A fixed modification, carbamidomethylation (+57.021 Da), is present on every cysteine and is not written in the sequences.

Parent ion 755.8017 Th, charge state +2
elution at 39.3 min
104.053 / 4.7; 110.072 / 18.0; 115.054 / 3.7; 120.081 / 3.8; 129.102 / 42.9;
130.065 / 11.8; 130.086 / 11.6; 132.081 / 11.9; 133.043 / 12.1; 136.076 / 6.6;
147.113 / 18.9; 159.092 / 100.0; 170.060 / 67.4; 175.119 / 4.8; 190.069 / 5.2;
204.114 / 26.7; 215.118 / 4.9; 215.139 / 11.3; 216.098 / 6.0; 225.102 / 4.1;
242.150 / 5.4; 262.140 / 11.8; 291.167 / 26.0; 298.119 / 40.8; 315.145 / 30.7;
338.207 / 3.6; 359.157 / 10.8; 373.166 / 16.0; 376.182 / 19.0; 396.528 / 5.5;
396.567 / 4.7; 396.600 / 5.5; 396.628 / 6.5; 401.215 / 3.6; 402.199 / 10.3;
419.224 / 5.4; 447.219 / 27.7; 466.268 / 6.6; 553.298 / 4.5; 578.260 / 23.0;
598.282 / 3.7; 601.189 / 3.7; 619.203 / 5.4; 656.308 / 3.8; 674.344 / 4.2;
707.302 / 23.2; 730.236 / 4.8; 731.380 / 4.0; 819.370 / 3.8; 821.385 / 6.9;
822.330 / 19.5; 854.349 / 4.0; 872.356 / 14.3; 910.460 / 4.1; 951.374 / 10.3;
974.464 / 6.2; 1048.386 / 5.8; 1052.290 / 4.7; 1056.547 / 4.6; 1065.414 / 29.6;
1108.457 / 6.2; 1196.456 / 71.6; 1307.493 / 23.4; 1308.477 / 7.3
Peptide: WQMNEDEMANDK, probability 99%
Modified residues: none
Formula: C61H91N17O24S2
Explained intensity: 57%
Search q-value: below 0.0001
Species: Schistosoma mansoni
Fragment assignments: 104.053 = imm M, 129.102 = y1-H2O, 130.086 = y1-NH3, 147.113 = y1, 159.092 = imm W, 262.140 = y2, 298.119 = b2-NH3, 315.145 = b2, 359.157 = y3-NH3, 376.182 = y3, 447.219 = y4, 578.260 = y5, 707.302 = y6, 822.330 = y7, 951.374 = y8, 1048.386 = y9-NH3, 1065.414 = y9, 1196.456 = y10, 1307.493 = y11-NH3

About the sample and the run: organism=Schistosoma mansoni. Recorded for this sample: material: esophageal fragment; time: adult, 45 days after mouse infection. The digestion used trypsin.